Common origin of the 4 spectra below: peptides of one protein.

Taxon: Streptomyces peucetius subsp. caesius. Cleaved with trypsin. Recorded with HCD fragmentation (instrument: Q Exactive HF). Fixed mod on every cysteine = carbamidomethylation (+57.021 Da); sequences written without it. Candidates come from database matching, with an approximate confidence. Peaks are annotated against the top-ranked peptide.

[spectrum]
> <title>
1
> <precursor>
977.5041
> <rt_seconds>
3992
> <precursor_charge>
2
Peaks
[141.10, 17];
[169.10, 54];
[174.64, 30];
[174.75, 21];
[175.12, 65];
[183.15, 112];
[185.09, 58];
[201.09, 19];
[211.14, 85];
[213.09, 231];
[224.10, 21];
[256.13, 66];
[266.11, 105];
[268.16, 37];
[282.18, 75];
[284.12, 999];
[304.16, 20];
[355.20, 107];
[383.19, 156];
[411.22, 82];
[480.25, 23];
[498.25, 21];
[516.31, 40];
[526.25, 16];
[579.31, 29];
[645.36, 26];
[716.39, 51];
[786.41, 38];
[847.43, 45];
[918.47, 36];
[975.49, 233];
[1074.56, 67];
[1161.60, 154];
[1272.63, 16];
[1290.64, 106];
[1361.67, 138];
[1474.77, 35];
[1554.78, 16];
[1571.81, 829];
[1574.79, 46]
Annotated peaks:
141.10,int PA-CO
169.10,int PA
175.12,y1
183.15,int PL-CO
185.09,a2
201.09,int AE
211.14,int PL
213.09,b2
256.13,a3
266.11,b3-H2O
268.16,int PAV
282.18,int PLA
284.12,b3
304.16,y2
355.20,a4
383.19,b4
411.22,int PLAE
480.25,b5
498.25,int PLAES
516.31,y4
645.36,y5
716.39,y6
786.41,y15++
847.43,y7
918.47,y8
975.49,y9
1074.56,y10
1161.60,y11
1272.63,y12-H2O
1290.64,y12
1361.67,y13
1474.77,y14
1554.78,y15-NH3
1571.81,y15
Putative peptide: DPAVPLAESVGAMAELVER
Probability: 99%
Alternative assignments: none

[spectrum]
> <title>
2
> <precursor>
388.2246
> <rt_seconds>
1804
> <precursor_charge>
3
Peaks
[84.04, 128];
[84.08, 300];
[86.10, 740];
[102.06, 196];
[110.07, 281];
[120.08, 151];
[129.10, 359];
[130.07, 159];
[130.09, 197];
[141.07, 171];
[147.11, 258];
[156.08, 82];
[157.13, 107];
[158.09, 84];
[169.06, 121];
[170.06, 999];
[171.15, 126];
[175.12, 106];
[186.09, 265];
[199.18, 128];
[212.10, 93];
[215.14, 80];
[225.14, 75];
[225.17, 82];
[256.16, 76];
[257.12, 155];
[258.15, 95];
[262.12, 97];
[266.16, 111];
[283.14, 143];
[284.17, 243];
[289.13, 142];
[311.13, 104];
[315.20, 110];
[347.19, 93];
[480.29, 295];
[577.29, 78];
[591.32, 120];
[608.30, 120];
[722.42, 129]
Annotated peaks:
84.04,Imm-E-H2O
84.08,Imm-K-NH3
86.10,Imm-L/I
102.06,Imm-E
110.07,Imm-H
129.10,y1-H2O
130.09,y1-NH3
147.11,y1
158.09,a2
169.06,b2-NH3
186.09,b2
256.16,int AAL
257.12,b3
266.16,y2-H2O
284.17,y2
311.13,b4-NH3
480.29,y4
591.32,y5-H2O
722.42,y6
Putative peptide: ANAALLEPVHK
Probability: 99%
Alternative assignments: none

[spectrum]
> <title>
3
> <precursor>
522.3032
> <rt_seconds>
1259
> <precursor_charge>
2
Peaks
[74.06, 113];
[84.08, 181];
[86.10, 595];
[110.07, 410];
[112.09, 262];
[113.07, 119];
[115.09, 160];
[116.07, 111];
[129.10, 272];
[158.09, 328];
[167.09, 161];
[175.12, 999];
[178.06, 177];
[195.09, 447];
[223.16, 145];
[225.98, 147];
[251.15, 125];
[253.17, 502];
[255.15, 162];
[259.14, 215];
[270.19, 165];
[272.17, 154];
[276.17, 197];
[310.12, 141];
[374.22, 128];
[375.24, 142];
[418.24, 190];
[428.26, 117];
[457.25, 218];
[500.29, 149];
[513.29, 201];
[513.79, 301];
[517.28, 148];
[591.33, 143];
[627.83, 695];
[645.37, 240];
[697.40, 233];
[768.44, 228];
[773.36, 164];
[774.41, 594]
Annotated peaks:
74.06,Imm-T
86.10,Imm-L/I
112.09,Imm-R-NH3
158.09,y1-NH3
175.12,y1
253.17,b2-NH3
259.14,y2-NH3
270.19,b2
276.17,y2
418.24,y4
457.25,y8-NH3++
513.79,parent-NH3++
645.37,y6
697.40,b6
768.44,b7
774.41,y7
Putative peptide: LRENLAATR
Probability: 99%
Alternative assignments: none

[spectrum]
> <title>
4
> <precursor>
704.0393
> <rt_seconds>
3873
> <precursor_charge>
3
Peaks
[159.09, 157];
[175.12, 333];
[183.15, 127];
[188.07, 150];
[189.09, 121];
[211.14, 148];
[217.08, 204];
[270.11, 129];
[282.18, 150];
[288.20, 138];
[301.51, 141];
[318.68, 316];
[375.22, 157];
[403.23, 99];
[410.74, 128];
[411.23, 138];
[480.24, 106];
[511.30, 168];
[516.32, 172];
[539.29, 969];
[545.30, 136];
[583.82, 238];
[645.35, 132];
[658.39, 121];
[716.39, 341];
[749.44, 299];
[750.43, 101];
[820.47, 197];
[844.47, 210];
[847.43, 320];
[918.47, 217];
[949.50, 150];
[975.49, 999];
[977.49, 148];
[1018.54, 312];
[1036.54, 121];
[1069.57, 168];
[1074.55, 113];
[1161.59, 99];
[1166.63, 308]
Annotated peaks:
175.12,y1
183.15,int PL-CO
189.09,int ES-CO
211.14,int PL
217.08,int ES
282.18,int PLA
318.68,b6++
375.22,b7++
403.23,y3
410.74,b8++
516.32,y4
539.29,b5
645.35,y5
716.39,y6
749.44,b7
820.47,b8
847.43,y7
918.47,y8
949.50,b9
975.49,y9
977.49,y19++
1018.54,b10-H2O
1036.54,b10
1074.55,y10
1161.59,y11
Putative peptide: RDPAVPLAESVGAMAELVER
Probability: 99%
Alternative assignments: none

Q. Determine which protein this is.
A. Aldo/keto reductase (OGH68_10775, A0ABY6I4U2).

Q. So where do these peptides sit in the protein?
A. RDPAVPLAESVGAMAELVER (131-150), DPAVPLAESVGAMAELVER (132-150), ANAALLEPVHK (245-255), LRENLAATR (295-303).

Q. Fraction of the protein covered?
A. Out of 337 residues, 40; that is 12%.